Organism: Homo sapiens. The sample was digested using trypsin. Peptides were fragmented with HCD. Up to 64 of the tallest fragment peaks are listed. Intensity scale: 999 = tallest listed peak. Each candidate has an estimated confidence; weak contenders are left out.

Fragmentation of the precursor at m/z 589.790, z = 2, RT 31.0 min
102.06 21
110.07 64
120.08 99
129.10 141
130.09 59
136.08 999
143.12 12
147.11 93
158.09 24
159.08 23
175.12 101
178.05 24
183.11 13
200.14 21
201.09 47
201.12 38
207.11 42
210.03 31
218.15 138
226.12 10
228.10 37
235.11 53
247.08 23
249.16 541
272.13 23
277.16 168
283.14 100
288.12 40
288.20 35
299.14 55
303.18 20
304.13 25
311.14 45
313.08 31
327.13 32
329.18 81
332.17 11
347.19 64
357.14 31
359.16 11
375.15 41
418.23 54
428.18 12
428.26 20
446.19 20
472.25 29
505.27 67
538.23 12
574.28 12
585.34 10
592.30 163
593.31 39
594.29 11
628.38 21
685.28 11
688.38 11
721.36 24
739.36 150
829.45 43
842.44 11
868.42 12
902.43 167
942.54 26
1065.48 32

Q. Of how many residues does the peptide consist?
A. 10 residues.

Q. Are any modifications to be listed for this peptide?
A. No, none.

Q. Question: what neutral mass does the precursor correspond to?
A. 1177.565 Da, obtained as 2 × (m/z − 1.00728).

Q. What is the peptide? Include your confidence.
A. IYYFSSAEAK
Certainty: 99%

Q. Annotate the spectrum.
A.
  147.11 y1
  218.15 y2
  347.19 y3
  418.23 y4
  505.27 y5
  592.30 y6
  739.36 y7
  902.43 y8
  1065.48 y9
  277.16 b2
  129.10 y1-H2O
  130.09 y1-NH3
  200.14 y2-H2O
  201.12 y2-NH3
  329.18 y3-H2O
  574.28 y6-H2O
  721.36 y7-H2O
  249.16 a2
  159.08 internal-SA
  201.09 internal-AE
  207.11 internal-FS-CO
  235.11 internal-FS
  272.13 internal-AEA
  283.14 internal-YF-CO
  288.12 internal-SAE
  299.14 internal-YY-CO
  311.14 internal-YF
  327.13 internal-YY
  359.16 internal-SAEA
  375.15 internal-SSAE
  102.06 Imm-E
  120.08 Imm-F
  136.08 Imm-Y

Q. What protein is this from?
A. Adenylate kinase 9 (AK9, Q5TCS8), residues 961 to 970.

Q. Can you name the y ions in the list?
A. y1, y2, y3, y4, y5, y6, y7, y8 and y9.

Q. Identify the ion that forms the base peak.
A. The peak at m/z 136.08 is assigned to Imm-Y, which represents the immonium ion of tyrosine.